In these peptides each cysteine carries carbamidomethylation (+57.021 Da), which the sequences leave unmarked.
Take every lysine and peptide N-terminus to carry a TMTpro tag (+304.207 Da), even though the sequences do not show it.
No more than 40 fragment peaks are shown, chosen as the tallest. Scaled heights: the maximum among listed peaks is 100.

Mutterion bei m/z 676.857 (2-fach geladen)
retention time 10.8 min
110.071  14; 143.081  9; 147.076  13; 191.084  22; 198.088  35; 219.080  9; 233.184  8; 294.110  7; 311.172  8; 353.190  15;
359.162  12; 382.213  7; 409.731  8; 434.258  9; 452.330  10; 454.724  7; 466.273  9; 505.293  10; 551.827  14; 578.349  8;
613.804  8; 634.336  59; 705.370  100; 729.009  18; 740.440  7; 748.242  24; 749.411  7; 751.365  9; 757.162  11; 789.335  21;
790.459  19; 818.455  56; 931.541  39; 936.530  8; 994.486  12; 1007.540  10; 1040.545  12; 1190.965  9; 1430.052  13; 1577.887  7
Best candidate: EAEALLQSMG
Match probability: 99%
Lower-ranked matches: none close
Modified residues: only the fixed ones | Theoretical neutral mass: 1351.6978 Da | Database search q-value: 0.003 | Observed mass: 1351.699 Da
Peaks accounted for: int(SM-CO) = 191.084, int(SM) = 219.080, y3 = 294.110, b1 = 434.258, b2 = 505.293, b3 = 634.336, b4 = 705.370, a5 = 790.459, b5 = 818.455, b6 = 931.541

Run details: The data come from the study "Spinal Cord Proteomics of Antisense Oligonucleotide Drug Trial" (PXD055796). Sample from Homo sapiens. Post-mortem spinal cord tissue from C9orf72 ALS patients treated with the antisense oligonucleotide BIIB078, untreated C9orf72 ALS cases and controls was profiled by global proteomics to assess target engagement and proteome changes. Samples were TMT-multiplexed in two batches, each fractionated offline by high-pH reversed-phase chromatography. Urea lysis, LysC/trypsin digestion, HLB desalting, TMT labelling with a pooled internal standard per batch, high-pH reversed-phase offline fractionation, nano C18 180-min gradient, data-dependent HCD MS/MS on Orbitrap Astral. Sample details: run type: fraction series; material: spinal cord tissue; extract: high-pH reversed-phase peptide fraction; fraction: 57. The proteins underwent trypsin digestion. Instrument = Orbitrap Astral; fragmentation = HCD.